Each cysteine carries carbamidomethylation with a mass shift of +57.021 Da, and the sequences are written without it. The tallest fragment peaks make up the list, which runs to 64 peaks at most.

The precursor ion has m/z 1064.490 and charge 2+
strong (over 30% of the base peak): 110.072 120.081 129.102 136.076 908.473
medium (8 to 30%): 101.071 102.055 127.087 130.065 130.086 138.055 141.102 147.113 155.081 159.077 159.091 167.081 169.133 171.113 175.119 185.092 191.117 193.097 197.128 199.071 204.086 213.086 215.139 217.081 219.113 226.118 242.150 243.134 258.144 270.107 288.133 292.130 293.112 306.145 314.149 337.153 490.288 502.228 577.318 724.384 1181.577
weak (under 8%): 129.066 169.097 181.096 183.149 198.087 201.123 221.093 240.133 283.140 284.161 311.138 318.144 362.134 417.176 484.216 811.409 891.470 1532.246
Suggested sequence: FASEYGYQSWPSFSTLEK via the M+1 peak (fairly confident, 90%)
Molecular formula: C100H135N21O31 | Share of listed intensity explained: 66% | Measured neutral mass: 2126.965 Da (M+1 peak)
Ion assignments:
147.113  y1
490.288  y4
577.318  y5
724.384  y6
811.409  y7
908.473  y8
1181.577  y10
219.113  b2
306.145  b3
129.102  y1-H2O
130.086  y1-NH3
258.144  y2-H2O
288.133  b3-H2O
417.176  b4-H2O
191.117  a2
159.077  internal AS
167.081  internal PS-H2O
185.092  internal PS
193.097  internal YG-CO
197.128  internal TL-H2O
199.071  internal SE-H2O
215.139  internal TL
217.081  internal SE
221.093  internal YG
243.134  internal LE
292.130  internal YQ
293.112  internal EY
101.071  immonium Q
102.055  immonium E
120.081  immonium F
136.076  immonium Y
159.091  immonium W

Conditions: Sampled organism(s): Homo sapiens. Sample details: material: primary fibroblasts; treatment: untreated control; extract: cytoplasmic fraction; method: LC-MS/MS data-dependent, Q Exactive, label-free. Proteolytic enzyme: trypsin. Note that fragmentation was by HCD.